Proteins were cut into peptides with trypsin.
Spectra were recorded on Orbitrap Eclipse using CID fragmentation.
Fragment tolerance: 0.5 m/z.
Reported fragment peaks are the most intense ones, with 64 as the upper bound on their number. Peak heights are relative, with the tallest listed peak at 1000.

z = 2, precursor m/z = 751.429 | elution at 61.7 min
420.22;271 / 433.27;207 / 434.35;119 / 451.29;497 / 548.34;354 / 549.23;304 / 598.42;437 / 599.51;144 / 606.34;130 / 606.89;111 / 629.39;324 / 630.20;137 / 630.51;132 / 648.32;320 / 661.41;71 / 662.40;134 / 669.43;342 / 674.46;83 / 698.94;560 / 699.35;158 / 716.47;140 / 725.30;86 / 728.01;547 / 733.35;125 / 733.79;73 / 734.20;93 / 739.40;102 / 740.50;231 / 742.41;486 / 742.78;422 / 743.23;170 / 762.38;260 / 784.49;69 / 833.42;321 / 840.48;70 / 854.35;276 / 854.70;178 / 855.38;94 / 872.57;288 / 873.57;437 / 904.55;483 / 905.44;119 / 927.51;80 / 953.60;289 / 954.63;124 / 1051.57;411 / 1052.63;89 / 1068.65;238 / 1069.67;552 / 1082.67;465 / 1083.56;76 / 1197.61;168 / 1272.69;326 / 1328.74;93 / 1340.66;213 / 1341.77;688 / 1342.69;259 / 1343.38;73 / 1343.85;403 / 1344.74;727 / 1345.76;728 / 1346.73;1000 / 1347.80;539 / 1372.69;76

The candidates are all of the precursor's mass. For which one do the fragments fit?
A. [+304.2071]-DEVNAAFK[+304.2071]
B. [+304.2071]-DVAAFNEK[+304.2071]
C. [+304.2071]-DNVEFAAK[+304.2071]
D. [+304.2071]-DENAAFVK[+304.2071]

Answer: A

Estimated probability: 99%
Annotated peaks: {"b1": 420.22, "y1-H2O": 433.27, "y1": 451.29, "y2": 598.42, "y2 isotope": 599.51, "b3": 648.32, "y3": 669.43, "y4": 740.50, "prec-H2O 2+": 742.41, "b4": 762.38, "b5": 833.42, "b6": 904.55, "b6 isotope": 905.44, "y6": 953.60, "y6 isotope": 954.63, "b7": 1051.57, "b7 isotope": 1052.63, "y7": 1082.67, "y7 isotope": 1083.56}